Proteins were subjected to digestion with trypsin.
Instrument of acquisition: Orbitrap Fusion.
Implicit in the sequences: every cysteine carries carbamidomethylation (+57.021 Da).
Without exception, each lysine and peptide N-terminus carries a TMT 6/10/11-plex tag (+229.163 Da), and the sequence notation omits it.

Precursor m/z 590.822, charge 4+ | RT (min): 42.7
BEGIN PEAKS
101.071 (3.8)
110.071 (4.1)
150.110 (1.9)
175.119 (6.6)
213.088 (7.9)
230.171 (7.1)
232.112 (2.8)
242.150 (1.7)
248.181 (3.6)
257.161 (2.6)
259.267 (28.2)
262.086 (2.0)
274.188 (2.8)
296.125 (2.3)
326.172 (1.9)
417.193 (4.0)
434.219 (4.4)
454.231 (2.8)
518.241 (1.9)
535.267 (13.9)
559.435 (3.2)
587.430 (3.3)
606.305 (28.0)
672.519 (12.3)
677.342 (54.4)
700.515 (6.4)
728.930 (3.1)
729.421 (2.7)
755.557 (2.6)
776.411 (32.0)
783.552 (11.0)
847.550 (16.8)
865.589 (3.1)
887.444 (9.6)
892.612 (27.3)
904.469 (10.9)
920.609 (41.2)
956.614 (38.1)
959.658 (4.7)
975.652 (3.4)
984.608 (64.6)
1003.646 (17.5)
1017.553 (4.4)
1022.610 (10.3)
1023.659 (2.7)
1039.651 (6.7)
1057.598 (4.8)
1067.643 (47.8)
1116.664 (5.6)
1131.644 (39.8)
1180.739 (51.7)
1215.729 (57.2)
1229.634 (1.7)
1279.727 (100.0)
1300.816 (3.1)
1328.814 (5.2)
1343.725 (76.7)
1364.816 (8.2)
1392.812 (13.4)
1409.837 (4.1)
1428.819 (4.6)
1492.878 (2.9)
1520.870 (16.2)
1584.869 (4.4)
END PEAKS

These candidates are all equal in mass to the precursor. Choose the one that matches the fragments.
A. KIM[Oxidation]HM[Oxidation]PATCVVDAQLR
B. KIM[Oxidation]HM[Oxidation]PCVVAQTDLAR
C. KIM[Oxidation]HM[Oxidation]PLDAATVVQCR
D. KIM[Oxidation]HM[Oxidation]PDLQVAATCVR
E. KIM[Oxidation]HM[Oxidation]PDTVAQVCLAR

Answer: D (KIM[Oxidation]HM[Oxidation]PDLQVAATCVR).

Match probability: 0.99
Assignments: 175.12 -> y1 +R | 274.19 -> y2 +V | 434.22 -> y3 +C | 535.27 -> y4 +T | 606.31 -> y5 +A | 677.34 -> y6 +A | 776.41 -> y7 +V | 904.47 -> y8 +Q | 1017.55 -> y9 +L | 1229.63 -> y11 +PD | 587.43 -> b1 +K | 700.52 -> b2 +I | 847.55 -> b3 +M[Oxidation] | 984.61 -> b4 +H | 1131.64 -> b5 +M[Oxidation] | 1343.73 -> b7 +PD | 1584.87 -> b9 +LQ | 257.16 -> y2-17 | 417.19 -> y3-17 | 518.24 -> y4-17 | 887.44 -> y8-17 | 783.55 -> b3-64 | 920.61 -> b4-64 | 1067.64 -> b5-64 | 1279.73 -> b7-64 | 1392.81 -> b8-64 | 1520.87 -> b9-64 | 559.44 -> a1 | 672.52 -> a2 | 956.61 -> a4 | 213.09 -> int(PD) | 242.15 -> int(LQ) | 262.09 -> int(TC) | 326.17 -> int(PDL) | 454.23 -> int(PDLQ) | 101.07 -> imm. Q | 110.07 -> imm. H | 230.17 -> whole tag